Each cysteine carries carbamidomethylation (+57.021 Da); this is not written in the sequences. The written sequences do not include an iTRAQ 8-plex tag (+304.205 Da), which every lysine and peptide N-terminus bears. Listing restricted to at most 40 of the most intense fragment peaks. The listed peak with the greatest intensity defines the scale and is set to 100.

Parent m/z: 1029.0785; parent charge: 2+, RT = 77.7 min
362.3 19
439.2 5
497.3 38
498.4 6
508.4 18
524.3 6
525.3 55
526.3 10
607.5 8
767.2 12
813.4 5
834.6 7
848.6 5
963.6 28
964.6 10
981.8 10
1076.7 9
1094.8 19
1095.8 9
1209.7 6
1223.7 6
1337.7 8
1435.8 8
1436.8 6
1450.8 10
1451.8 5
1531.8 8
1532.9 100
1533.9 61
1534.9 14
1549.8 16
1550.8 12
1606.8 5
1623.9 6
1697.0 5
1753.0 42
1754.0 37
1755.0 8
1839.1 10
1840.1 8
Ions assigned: 508.4 y2 +GK | 607.5 y3 +V | 834.6 y5 +NL | 981.8 y6 +F | 1094.8 y7 +I | 1209.7 y8 +D | 1435.8 y10 +PE | 1532.9 y11 +P | 767.2 y11++ | 362.3 b1 +G | 525.3 b2 +Y | 963.6 b6 | 1076.7 b7 +I | 1223.7 b8 +F | 1337.7 b9 +N | 1450.8 b10 +L | 1549.8 b11 +V | 1606.8 b12 +G | 1531.8 b11-H2O | 497.3 a2 | 526.3 b2 13C | 1095.8 y7 13C | 1436.8 y10 13C | 1451.8 b10 13C | 1533.9 y11 13C | 1550.8 b11 13C
ID: GYPPEDIFNLVGK
Confidence in the match: 0.99
Close rivals: n/a
PTMs: only the fixed ones
Molecular formula: C82[13C]14H149N21[15N]2O26
Monoisotopic mass: 2056.1455 Da
Matched intensity: 75%
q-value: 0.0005
Observed mass: 2056.142 Da

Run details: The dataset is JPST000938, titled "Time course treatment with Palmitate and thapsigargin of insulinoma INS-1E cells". The biological material was derived from Rattus rattus. Sample details: material: INS-1E insulinoma cells; strain: INS-1E. The peptides result from digestion with trypsin. Instrument and fragmentation method: LTQ Orbitrap Velos, CID. Expect fragment mass errors of up to 0.5 m/z.